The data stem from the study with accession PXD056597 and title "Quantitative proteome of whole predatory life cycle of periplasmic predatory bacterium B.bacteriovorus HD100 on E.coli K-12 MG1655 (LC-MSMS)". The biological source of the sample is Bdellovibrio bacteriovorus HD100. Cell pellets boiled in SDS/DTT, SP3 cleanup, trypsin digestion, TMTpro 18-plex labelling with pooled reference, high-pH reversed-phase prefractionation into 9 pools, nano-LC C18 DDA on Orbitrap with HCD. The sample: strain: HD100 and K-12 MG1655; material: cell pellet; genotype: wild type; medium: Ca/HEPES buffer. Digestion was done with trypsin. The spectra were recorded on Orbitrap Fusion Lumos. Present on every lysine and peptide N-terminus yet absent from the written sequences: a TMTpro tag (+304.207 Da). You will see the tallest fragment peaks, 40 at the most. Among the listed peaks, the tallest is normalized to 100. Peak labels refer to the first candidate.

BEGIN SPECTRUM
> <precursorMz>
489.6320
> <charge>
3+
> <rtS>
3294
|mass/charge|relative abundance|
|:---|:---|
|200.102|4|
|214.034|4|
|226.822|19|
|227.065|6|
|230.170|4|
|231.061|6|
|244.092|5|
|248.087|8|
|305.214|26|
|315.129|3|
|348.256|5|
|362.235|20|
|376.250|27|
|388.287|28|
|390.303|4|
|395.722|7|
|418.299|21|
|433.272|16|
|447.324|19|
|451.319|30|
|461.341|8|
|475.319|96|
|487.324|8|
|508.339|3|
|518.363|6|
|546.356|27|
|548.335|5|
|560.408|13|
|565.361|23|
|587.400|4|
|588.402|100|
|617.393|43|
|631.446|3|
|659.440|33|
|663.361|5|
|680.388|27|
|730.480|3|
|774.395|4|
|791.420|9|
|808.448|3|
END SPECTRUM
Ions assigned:
451.319 → y1
565.361 → y2
680.388 → y3
808.448 → y4
362.235 → b1
475.319 → b2
588.402 → b3
659.440 → b4
548.335 → y2-NH3
663.361 → y3-NH3
791.420 → y4-NH3
395.722 → y4-H2O++
447.324 → a2
560.408 → a3
631.446 → a4
200.102 → int(AQ)
244.092 → int(QD)
315.129 → int(AQD)
305.214 → intact tag
Proposed peptides: {"GLLAQDNK": 0.99}
Modifications: only the fixed ones | Chemical formula: C52[13C]14H113N13[15N]4O19 | Calculated mass: 1465.8750 Da | Bonds covered: 7 of 7 | Protein's organism: Bdellovibrio bacteriovorus | Observed mass: 1465.874 Da